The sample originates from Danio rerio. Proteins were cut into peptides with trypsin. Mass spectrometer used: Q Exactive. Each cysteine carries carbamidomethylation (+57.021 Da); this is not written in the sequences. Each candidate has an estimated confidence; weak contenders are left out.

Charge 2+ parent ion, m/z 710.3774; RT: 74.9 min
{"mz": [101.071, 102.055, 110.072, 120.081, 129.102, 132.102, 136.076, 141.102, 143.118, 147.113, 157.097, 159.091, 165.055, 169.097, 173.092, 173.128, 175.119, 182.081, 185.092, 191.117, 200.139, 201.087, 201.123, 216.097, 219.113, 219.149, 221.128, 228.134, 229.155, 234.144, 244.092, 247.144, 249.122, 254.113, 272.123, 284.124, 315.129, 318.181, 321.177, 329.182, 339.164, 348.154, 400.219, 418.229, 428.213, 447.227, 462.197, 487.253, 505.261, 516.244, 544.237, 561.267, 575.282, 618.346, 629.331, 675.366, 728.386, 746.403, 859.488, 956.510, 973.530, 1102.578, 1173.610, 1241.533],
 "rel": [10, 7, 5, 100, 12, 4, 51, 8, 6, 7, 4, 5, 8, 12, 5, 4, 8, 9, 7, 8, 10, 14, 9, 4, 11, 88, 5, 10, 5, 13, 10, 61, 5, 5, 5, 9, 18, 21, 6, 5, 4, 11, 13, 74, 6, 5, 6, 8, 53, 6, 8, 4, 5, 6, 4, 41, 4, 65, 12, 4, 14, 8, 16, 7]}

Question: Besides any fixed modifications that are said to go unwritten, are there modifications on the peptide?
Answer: The answer is no.

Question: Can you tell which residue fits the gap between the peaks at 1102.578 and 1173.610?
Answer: The spacing comes out at 71.032. That corresponds to alanine (A), residue mass 71.037.

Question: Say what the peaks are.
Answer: {"y1": 147.113, "y2": 234.144, "y3": 321.177, "y4": 418.229, "y5": 505.261, "y6": 618.346, "y7": 675.366, "y8": 746.403, "y9": 859.488, "y10": 973.530, "y11": 1102.578, "y12": 1173.610, "b2": 247.144, "b3": 318.181, "b4": 447.227, "b5": 561.267, "y1-H2O": 129.102, "y4-H2O": 400.219, "y5-H2O": 487.253, "y7-H2O 2+": 329.182, "y8-H2O": 728.386, "y10-NH3": 956.510, "b5-NH3": 544.237, "a2": 219.149, "internal SP-CO": 157.097, "internal AE-CO": 173.092, "internal IS-CO": 173.128, "internal SP": 185.092, "internal FA-CO": 191.117, "internal NI-CO": 200.139, "internal AE": 201.087, "internal IS": 201.123, "internal EN-CO": 216.097, "internal FA": 219.113, "internal NI": 228.134, "internal EN": 244.092, "internal SPS-H2O": 254.113, "internal SPS": 272.123, "internal AEN": 315.129, "internal FAE": 348.154, "internal AENI": 428.213, "internal FAEN": 462.197, "immonium E": 102.055, "immonium F": 120.081}

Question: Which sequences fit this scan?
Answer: VFAENIAGISPSSK (prob. 99%)

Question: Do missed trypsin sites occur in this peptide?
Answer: Missed sites: 0.

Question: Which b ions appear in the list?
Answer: b2, b3, b4 and b5.

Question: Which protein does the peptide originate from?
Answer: Titin isoform X1 (ttn.2, A0AC58GHF7), residues 23277 to 23290.

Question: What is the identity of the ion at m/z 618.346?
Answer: Peak m/z 618.346 -> y6: the last 6 residues (ISPSSK), charge 1+.